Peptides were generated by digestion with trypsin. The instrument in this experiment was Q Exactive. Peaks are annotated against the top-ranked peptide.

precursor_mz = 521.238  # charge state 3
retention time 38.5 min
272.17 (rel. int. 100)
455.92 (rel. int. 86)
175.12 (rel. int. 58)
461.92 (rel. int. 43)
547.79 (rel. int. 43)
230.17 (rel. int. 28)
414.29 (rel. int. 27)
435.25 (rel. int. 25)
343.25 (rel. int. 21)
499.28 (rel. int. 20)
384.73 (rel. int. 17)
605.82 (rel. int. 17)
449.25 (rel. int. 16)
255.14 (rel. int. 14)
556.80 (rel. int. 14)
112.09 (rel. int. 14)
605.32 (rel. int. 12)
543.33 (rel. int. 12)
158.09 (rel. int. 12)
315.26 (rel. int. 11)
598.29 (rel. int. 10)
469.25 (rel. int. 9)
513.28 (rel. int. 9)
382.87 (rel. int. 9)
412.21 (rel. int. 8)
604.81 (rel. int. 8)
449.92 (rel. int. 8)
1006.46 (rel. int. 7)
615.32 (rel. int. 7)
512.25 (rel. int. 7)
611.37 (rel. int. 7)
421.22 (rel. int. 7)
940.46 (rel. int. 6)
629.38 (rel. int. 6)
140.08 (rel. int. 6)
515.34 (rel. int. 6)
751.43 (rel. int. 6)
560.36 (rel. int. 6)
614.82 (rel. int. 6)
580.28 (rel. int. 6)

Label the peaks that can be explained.
175.12 -> y1, 272.17 -> y2, 343.25 -> b1, 414.29 -> b2, 543.33 -> b3, 158.09 -> y1-NH3, 255.14 -> y2-NH3, 469.25 -> y4-H3PO4, 598.29 -> y5-H3PO4, 384.73 -> b5-H3PO4(2+), 449.25 -> b6-H3PO4(2+), 513.28 -> b7-H3PO4(2+), 315.26 -> a1, 515.34 -> a3, 112.09 -> imm(R-NH3), 230.17 -> cleaved tag

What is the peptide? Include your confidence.
(tmt)-LAES(ph)REQS(ph)PR
Probability: 99%

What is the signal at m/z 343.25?
The signal at m/z 343.25 corresponds to b1, namely the first residue (L), charge 1+.

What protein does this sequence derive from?
Phostensin (PPP1R18, Q6NYC8), residues 206 to 215.

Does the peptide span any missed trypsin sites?
1 left uncut: after R5.